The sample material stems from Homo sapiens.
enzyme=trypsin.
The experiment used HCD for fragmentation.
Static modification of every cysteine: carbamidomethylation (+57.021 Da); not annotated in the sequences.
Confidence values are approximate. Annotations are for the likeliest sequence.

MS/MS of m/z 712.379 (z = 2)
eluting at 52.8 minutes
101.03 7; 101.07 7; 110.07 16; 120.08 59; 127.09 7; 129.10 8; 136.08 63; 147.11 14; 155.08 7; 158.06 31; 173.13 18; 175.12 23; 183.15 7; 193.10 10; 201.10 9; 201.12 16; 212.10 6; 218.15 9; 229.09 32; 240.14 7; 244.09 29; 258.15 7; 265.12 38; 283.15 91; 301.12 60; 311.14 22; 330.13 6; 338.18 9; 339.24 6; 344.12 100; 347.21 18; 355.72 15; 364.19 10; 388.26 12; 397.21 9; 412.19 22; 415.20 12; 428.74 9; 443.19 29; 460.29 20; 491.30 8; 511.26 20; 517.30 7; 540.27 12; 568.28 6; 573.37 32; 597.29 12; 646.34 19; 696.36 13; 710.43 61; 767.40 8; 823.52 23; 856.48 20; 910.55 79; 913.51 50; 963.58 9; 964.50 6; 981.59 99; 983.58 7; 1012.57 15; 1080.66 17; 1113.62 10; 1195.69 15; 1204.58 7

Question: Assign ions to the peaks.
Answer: 175.12 is y1 +R; 347.21 is y3 +TA; 460.29 is y4 +L; 573.37 is y5 +L; 710.43 is y6 +H; 823.52 is y7 +I; 910.55 is y8 +S; 981.59 is y9 +A; 491.30 is y9²⁺; 1080.66 is y10 +V; 1195.69 is y11 +D; 101.03 is b1 +(carb)-G; 158.06 is b2 +G; 229.09 is b3 +A; 344.12 is b4 +D; 443.19 is b5 +V; 964.50 is b10; 963.58 is y9-H2O; 201.10 is a3; 415.20 is a5; 173.13 is int(SI-CO); 201.12 is int(SI); 240.14 is int(VAS-H2O); 244.09 is int(GAD); 258.15 is int(VAS); 338.18 is int(SIH); 110.07 is imm. H

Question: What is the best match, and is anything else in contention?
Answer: (carb)-GGADVASIHLLTAR
Estimated confidence: 0.90
Not ruled out: none in contention

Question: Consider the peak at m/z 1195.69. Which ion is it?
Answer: At m/z 1195.69: y11, corresponding to the last 11 residues (DVASIHLLTAR), charge 1+.

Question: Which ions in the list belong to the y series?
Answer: y1, y3, y4, y5, y6, y7, y8, y9, y10 and y11.

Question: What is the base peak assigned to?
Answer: m/z 344.12 is identified as b4, representing the first 4 residues (GGAD), charge 1+.